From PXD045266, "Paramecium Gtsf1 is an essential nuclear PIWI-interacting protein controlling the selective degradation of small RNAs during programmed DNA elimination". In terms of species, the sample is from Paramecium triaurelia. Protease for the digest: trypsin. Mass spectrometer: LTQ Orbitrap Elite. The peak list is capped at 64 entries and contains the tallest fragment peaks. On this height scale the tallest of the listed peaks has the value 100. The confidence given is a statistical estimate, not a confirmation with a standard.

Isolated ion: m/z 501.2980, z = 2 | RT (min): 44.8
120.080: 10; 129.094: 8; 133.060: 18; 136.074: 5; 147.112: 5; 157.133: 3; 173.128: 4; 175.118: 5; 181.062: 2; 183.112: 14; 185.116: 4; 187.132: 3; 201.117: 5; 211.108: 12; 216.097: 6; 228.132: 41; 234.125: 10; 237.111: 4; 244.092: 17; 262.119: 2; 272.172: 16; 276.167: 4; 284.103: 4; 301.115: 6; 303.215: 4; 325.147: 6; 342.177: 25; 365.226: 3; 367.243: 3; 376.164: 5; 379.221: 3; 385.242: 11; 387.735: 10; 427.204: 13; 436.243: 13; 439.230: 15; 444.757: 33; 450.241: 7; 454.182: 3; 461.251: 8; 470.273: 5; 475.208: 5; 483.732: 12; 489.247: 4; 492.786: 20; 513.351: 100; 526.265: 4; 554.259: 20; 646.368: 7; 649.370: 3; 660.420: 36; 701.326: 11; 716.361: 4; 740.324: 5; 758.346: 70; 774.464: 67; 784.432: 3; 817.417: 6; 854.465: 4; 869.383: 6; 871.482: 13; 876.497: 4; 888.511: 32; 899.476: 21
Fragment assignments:
mz,ion
147.112,y(1) +K
303.215,y(2) +R
513.351,y(4) +PL
660.420,y(5) +F
774.464,y(6) +N
387.735,y(6)(2+)
888.511,y(7) +N
444.757,y(7)(2+)
228.132,b(2) +LN
342.177,b(3) +N
489.247,b(4) +F
379.221,y(6)-NH3(2+)
871.482,y(7)-NH3
436.243,y(7)-NH3(2+)
211.108,b(2)-NH3
325.147,b(3)-NH3
461.251,a(4)
492.786,prec-NH3(2+)
234.125,internal-NF-CO
262.119,internal-NF
367.243,internal-PLR
376.164,internal-NNF
120.080,imm. F
Putative IDs:
- LNNFPLRK [0.50]
- INNFPLRK [0.50]
Mass alone cannot separate the I and L versions.
Observed mass: 1000.581 Da